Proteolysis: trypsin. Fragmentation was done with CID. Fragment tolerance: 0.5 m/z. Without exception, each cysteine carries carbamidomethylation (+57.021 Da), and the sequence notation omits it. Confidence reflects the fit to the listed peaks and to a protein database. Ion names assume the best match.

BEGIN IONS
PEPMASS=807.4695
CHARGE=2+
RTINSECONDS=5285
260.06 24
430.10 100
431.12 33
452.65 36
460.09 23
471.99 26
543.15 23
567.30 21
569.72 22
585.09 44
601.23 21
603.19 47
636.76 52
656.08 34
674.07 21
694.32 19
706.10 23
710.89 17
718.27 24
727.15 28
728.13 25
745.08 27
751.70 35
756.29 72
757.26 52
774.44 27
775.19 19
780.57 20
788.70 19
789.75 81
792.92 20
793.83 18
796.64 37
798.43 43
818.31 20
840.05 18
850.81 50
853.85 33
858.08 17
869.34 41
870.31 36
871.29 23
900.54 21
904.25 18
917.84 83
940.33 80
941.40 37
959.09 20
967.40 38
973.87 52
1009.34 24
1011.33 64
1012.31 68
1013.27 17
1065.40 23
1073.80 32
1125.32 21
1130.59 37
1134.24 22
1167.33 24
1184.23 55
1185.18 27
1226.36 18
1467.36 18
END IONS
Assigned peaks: {"260.06": "y_2 +IK", "430.10": "y_4 +GI", "543.15": "y_5 +L", "756.29": "y_7 +NV", "869.34": "y_8 +L", "940.33": "y_9 +A", "1011.33": "y_10 +A", "603.19": "b_6", "674.07": "b_7 +A", "745.08": "b_8 +A", "858.08": "b_9 +L", "1184.23": "b_12 +NVL", "471.99": "b_5-H2O", "585.09": "b_6-H2O", "656.08": "b_7-H2O", "727.15": "b_8-H2O", "1167.33": "b_12-NH3", "798.43": "parent-H2O(2+)", "431.12": "y_4 isotope", "941.40": "y_9 isotope", "1185.18": "b_12 isotope"}
Rank 1: EGMATLAALNVLGIIK
Confidence: very strong
Other candidates: nothing close
PTMs: none; Calculated monoisotopic mass: 1612.9222 Da; Error: +1.4 ppm; Intensity explained: 40%; Cleavages seen: 7 of 15; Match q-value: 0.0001; Order taken from the database: E1-L6, N10-V11, G13-I14, I15-K16